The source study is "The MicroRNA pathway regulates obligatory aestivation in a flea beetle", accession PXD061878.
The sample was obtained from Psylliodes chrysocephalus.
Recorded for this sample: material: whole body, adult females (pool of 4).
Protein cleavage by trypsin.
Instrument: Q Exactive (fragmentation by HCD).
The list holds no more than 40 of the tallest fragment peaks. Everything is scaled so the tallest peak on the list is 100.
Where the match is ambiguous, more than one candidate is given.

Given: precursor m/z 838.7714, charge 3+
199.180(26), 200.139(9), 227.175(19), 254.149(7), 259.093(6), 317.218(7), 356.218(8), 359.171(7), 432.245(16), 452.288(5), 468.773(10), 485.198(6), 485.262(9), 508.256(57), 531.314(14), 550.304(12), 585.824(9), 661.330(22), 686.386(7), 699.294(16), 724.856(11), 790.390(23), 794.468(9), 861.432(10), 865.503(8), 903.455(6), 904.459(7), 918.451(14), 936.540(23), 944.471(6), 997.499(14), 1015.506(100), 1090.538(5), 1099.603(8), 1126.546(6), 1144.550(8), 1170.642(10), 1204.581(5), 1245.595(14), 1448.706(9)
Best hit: LIEEPLVAAYAVTEPGAGSDVN(+0.98)GLK
How sure: 99%
Monoisotopic mass: 2513.2901 Da; Precursor error: +0.9 ppm; Cleavages seen: 17 of 24; Source protein: Medium-chain specific acyl-CoA dehydrogenase, mitochondrial (PSYICH_LOCUS7886, A0A9P0G9H5); Taxon: Psylliodes chrysocephalus; Precursor neutral mass: 2513.292 Da; Order taken from the database: P5-V7, G18-D20, G23-K25
Peak identities: 199.180 = a2, 227.175 = b2, 259.093 = int EE, 317.218 = y3, 356.218 = b3, 432.245 = y4, 452.288 = int PLVAA, 485.198 = int PGAGSD, 485.262 = b4, 508.256 = y11^2, 531.314 = y5, 790.390 = y8, 794.468 = b7, 861.432 = y9, 865.503 = b8, 918.451 = y10, 936.540 = b9, 997.499 = y11-H2O, 1015.506 = y11, 1099.603 = b10, 1126.546 = y12-H2O, 1144.550 = y12, 1170.642 = b11, 1245.595 = y13